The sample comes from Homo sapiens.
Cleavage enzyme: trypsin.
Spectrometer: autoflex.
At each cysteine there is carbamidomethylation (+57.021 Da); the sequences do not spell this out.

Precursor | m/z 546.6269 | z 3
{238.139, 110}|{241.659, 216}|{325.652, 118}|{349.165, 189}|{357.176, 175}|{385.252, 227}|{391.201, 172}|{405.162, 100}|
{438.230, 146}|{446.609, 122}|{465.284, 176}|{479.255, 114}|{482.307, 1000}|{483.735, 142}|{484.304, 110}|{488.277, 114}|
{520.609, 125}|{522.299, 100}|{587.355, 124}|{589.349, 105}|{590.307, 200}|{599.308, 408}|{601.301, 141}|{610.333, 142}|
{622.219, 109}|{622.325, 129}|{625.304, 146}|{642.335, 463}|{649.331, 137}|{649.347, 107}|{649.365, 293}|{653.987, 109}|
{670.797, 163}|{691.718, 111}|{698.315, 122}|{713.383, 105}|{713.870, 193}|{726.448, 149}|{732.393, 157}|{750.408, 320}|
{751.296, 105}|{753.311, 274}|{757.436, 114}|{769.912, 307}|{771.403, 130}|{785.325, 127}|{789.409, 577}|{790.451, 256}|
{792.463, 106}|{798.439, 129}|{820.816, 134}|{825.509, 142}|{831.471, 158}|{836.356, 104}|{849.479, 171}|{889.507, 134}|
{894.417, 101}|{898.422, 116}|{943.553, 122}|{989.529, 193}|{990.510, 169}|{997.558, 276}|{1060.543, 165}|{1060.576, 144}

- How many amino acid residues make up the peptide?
  14 residues long.

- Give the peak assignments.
  385.25 [y3]; 482.31 [y4]; 241.66 [y4²⁺]; 642.34 [y5]; 789.41 [y6]; 989.53 [y8]; 1060.58 [y9]; 599.31 [y10²⁺]; 713.38 [y12²⁺]; 769.91 [y13²⁺]; 649.37 [b6]; 750.41 [b7]; 849.48 [b8]; 732.39 [b13²⁺]; 465.28 [y4-NH3]; 625.30 [y5-NH3]; 590.31 [y10-H2O²⁺]; 831.47 [b8-H2O]; 405.16 [internal-FCP]

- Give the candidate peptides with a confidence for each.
  VLEVHATVFCPPLR 0.99